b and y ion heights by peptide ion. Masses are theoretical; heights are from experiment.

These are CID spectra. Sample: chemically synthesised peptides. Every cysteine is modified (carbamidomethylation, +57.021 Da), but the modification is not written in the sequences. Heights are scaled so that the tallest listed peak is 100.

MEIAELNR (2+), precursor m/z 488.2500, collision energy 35
175.119 4 y_1
261.090 61 b_2
289.162 7 y_2
358.208 7 y_6++
374.174 26 b_3
402.246 18 y_3
422.730 2 y_7++
445.212 11 b_4
531.289 28 y_4
574.254 7 b_5
602.326 70 y_5
687.338 5 b_6
715.410 100 y_6
801.381 3 b_7
844.452 11 y_7

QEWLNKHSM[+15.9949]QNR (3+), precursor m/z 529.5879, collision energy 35
394.677 100 y_6++
444.188 88 b_3
458.725 25 y_7++
512.254 62 b_8++
515.746 88 y_8++
572.288 62 y_9++
651.288 50 y_5
665.328 100 y_10++
788.347 25 y_6

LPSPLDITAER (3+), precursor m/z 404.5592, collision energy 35
175.119 5 y_1
188.103 9 y_3++
211.144 12 b_2
238.627 63 y_4++
295.169 28 y_5++
304.162 30 y_2
352.682 5 y_6++
375.199 100 y_3
395.229 56 b_4
457.751 2 y_8++
476.246 91 y_4
501.267 7 y_9++
508.313 9 b_5
549.793 5 y_10++
589.330 5 y_5
623.340 35 b_6
704.357 2 y_6
736.424 26 b_7

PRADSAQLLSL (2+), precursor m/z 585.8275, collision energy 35
219.134 27 y_2
254.161 3 b_2
325.198 1 b_3
332.218 9 y_3
363.680 12 b_7++
420.222 63 b_8++
440.225 10 b_4
445.302 6 y_4
476.764 91 b_9++
520.280 100 b_10++
527.257 5 b_5
573.361 3 y_5
598.294 6 b_6
726.353 30 b_7
731.430 1 y_7
839.437 58 b_8
952.521 67 b_9
1039.553 3 b_10

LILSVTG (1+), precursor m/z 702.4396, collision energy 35
227.175 5 b_2
340.259 11 b_3
363.187 7 y_4
427.292 16 b_4
476.271 20 y_5
526.360 100 b_5
589.356 5 y_6
627.408 75 b_6

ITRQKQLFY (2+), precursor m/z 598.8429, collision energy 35
182.081 2 y_1
215.139 2 b_2
314.200 1 b_5++
329.150 19 y_2
371.240 7 b_3
378.230 5 b_6++
434.772 16 b_7++
442.234 3 y_3
491.777 4 y_7++
499.299 37 b_4
508.306 100 b_8++
542.301 7 y_8++
570.292 5 y_4
627.394 20 b_5
698.387 2 y_5
755.452 22 b_6
826.446 1 y_6
868.536 29 b_7
982.547 2 y_7
1015.605 1 b_8

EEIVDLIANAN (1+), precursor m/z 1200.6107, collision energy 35
372.177 1 b_3
502.262 2 y_5
586.272 1 b_5
615.346 2 y_6
699.356 9 b_6
730.373 3 y_7
812.440 29 b_7
829.441 2 y_8
883.477 22 b_8
942.525 2 y_9
997.520 22 b_9
1068.557 100 b_10

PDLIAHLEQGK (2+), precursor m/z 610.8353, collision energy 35
204.134 4 y_2
213.087 22 b_2
287.663 1 y_5++
324.179 2 b_6++
326.171 44 b_3
332.193 11 y_3
356.193 5 y_6++
380.721 1 b_7++
391.711 7 y_7++
439.255 11 b_4
445.243 4 b_8++
448.253 4 y_8++
461.235 15 y_4
504.795 70 y_9++
509.272 11 b_9++
510.292 14 b_5
537.783 9 b_10++
562.309 21 y_10++
574.320 44 y_5
647.351 17 b_6
711.378 58 y_6
760.435 16 b_7
782.416 100 y_7
889.478 20 b_8
895.500 31 y_8
1008.584 12 y_9
1017.536 12 b_9
1074.558 15 b_10
1123.611 4 y_10

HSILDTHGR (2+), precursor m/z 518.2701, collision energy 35
175.119 2 y_1
225.098 54 b_2
226.137 7 b_4++
232.140 7 y_2
338.182 15 b_3
349.683 2 y_6++
369.199 11 y_3
402.704 4 b_7++
406.225 4 y_7++
449.741 43 y_8++
451.266 15 b_4
470.247 89 y_4
566.293 57 b_5
585.274 30 y_5
667.341 4 b_6
698.358 74 y_6
804.400 4 b_7
811.442 100 y_7
861.421 2 b_8
898.474 54 y_8

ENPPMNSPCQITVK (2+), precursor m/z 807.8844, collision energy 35
347.229 2 y_3
686.342 100 y_12++
743.363 2 y_13++
845.455 6 y_7
932.487 5 y_8
1046.530 4 y_9
1274.623 2 y_11

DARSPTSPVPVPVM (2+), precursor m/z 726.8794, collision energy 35
343.172 4 b_3
346.180 54 y_3
430.204 1 b_4
504.759 1 b_10++
542.301 48 y_5
554.293 7 b_11++
602.820 5 b_12++
628.305 4 b_6
633.847 3 y_12++
652.354 34 b_13++
715.337 7 b_7
738.422 5 y_7
825.454 4 y_8
911.458 85 b_9
1023.554 2 y_10
1107.579 100 b_11
1110.586 8 y_11

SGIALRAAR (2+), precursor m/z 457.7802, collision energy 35
175.119 47 y_1
237.151 3 y_4++
246.156 8 y_2
258.145 39 b_3
293.693 3 y_5++
299.687 5 b_6++
317.193 34 y_3
329.182 36 b_4
385.753 10 y_7++
414.264 20 y_8++
442.266 36 b_5
473.294 7 y_4
586.378 8 y_5
598.367 27 b_6
657.415 12 y_6
669.404 10 b_7
740.441 100 b_8